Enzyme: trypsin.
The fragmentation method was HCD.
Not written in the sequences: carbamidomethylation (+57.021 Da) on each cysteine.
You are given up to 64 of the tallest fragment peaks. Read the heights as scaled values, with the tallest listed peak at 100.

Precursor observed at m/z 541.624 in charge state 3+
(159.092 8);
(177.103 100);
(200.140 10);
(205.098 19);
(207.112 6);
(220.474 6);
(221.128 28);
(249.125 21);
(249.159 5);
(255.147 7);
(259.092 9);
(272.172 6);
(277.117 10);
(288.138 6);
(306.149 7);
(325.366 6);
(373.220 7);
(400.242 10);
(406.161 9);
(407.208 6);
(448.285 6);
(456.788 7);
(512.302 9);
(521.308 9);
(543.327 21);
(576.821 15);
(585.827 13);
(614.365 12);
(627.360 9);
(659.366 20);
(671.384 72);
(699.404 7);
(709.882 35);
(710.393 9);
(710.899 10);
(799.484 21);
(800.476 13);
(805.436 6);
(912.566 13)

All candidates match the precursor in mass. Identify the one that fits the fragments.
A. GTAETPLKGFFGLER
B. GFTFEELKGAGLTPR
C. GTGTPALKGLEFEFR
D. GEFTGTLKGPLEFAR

GFTFEELKGAGLTPR, choice B. Count the b and y ions that match: 0 for A, 15 for B, 0 for C and 0 for D.

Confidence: 0.99
Fragment ions: a2 177.10 | b2 205.10 | internal FT-CO 221.13 | internal FT 249.13 | y2-NH3 255.15 | internal EE 259.09 | y2 272.17 | b3-H2O 288.14 | b3 306.15 | y3 373.22 | y8(2+) 400.24 | internal FEE 406.16 | y9(2+) 456.79 | y10-H2O(2+) 512.30 | y10(2+) 521.31 | y5 543.33 | y11-H2O(2+) 576.82 | y11(2+) 585.83 | y6 614.37 | y12(2+) 659.37 | y7 671.38 | y13(2+) 709.88 | y8 799.48 | y9 912.57